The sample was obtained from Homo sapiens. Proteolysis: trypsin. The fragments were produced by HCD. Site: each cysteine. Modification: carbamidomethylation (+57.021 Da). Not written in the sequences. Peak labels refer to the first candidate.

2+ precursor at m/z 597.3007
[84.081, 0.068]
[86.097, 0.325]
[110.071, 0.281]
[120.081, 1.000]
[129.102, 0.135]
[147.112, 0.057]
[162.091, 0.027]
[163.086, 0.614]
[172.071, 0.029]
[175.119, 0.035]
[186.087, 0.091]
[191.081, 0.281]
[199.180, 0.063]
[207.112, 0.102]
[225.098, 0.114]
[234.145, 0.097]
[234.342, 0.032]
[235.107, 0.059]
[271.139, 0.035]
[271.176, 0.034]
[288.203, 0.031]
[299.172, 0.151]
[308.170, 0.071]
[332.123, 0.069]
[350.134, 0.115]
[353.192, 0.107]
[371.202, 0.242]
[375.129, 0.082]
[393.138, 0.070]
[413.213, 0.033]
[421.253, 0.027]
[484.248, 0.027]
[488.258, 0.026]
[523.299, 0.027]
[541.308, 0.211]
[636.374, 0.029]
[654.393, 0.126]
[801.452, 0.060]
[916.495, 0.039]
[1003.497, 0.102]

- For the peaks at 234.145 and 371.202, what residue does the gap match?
  The peaks are 137.057 apart, matching histidine (H) with residue mass 137.059.

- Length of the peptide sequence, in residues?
  Its length is 10 residues.

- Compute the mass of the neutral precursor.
  It is 1192.587 Da, since (m/z − 1.00728) × 2 gives that value.

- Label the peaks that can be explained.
  120.081: F immonium, 163.086: a1, 86.097: L/I immonium, 191.081: b1, 110.071: H immonium, 371.202: y3, 541.308: y5, 129.102: y1-H2O, 654.393: y6, 350.134: int. SDF, 225.098: int. HS, 353.192: y3-H2O, 234.145: y2, 375.129: b3-H2O, 308.170: int. GLH, 393.138: b3, 332.123: int. SDF-H2O, 84.081: K-NH3 immonium, 147.112: y1, 916.495: y8, 421.253: int. LGLH, 523.299: y5-H2O

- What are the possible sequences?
  (carb)-FSDFLGLHSK (99%)

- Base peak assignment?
  For m/z 120.081, the assignment is F immonium: the immonium ion of phenylalanine.